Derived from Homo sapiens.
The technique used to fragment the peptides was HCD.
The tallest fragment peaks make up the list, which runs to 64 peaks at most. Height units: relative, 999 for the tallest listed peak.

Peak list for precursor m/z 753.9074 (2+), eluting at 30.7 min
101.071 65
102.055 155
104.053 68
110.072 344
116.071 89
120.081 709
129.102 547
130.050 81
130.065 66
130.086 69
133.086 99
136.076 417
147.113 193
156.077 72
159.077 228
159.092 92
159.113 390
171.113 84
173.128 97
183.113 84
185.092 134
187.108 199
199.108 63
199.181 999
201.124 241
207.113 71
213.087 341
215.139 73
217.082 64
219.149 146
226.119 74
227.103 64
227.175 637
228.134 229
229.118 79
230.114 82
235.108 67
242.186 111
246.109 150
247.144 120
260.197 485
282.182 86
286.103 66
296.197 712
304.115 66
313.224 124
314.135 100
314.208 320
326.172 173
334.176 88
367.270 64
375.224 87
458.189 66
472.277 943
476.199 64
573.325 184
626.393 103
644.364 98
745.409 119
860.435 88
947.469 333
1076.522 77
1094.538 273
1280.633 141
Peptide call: LLSVFSDTATPDIK - very high, 99%
Modified residues: none | Theoretical neutral mass: 1505.7977 Da | Precursor mass error: +1.7 ppm | Matched intensity: 77% | Bond coverage: 12 of 13 | From protein: Calcium and integrin-binding protein 1 (CIB1, Q99828) | Protein positions: 94-107 | Protein's organism: Homo sapiens
Fragment assignments: 120.08 [Imm-F], 129.10 [y1-H2O], 130.09 [y1-NH3], 147.11 [y1], 159.11 [int. SV-CO], 171.11 [int. TP-CO], 173.13 [int. LS-CO], 183.11 [int. LS-H2O], 185.09 [int. PD-CO], 187.11 [int. SV], 199.11 [int. TP], 199.18 [a2], 201.12 [int. LS], 207.11 [int. FS-CO], 213.09 [int. PD], 217.08 [int. DT], 219.15 [int. VF-CO], 227.18 [b2], 229.12 [int. DI], 235.11 [int. FS], 242.19 [y2-H2O], 247.14 [int. VF], 260.20 [y2], 286.10 [int. SDT-H2O], 296.20 [b3-H2O], 304.12 [int. SDT], 314.14 [int. TPD], 314.21 [b3], 326.17 [int. PDI], 334.18 [int. SVF], 375.22 [y3], 472.28 [y4], 573.33 [y5], 644.36 [y6], 745.41 [y7], 860.44 [y8], 947.47 [y9], 1076.52 [y10-H2O], 1094.54 [y10], 1280.63 [y12]